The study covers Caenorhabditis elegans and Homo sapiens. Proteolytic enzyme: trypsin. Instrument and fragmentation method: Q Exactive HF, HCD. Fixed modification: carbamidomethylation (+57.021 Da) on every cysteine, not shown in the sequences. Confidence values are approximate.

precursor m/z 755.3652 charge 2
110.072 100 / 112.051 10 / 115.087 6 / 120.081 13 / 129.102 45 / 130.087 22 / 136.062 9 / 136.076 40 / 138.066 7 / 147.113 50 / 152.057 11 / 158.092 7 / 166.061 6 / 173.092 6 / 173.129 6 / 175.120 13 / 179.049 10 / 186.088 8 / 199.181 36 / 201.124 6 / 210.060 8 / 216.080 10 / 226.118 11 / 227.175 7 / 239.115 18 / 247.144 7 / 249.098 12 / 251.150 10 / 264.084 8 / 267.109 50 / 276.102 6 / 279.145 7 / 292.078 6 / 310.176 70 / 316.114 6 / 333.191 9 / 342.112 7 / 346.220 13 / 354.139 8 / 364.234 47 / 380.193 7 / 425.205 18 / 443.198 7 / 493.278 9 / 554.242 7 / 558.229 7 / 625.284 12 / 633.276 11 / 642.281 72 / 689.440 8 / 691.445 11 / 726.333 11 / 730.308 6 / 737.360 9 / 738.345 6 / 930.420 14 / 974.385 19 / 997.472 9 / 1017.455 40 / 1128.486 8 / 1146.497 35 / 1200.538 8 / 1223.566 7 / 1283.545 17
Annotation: 147.11 is y_1 +K | 310.18 is y_2 +Y | 425.21 is y_3 +D | 554.24 is y_4 +E | 625.28 is y_5 +A | 726.33 is y_6 +T | 930.42 is y_8 +GF | 1017.46 is y_9 +S | 1146.50 is y_10 +E | 1283.55 is y_11 +H | 642.28 is y_11++ | 227.18 is b_2 +II | 364.23 is b_3 +H | 493.28 is b_4 +E | 129.10 is y_1-H2O | 130.09 is y_1-NH3 | 1128.49 is y_10-H2O | 633.28 is y_11-H2O++ | 346.22 is b_3-H2O | 199.18 is a_2 | 173.09 is internal-TA | 239.12 is internal-HE-CO | 249.10 is internal-HE-H2O | 251.15 is internal-IH | 267.11 is internal-HE | 316.11 is internal-AED | 354.14 is internal-HES | 380.19 is internal-IHE | 110.07 is imm H | 120.08 is imm F | 136.08 is imm Y
Call: IIHESGFTAEDYK (confidence 0.99)
Chemical formula: C68H100N16O23
Explained intensity: 75%
Protein match: Guanine nucleotide-binding protein G(o) subunit alpha (goa-1, P51875)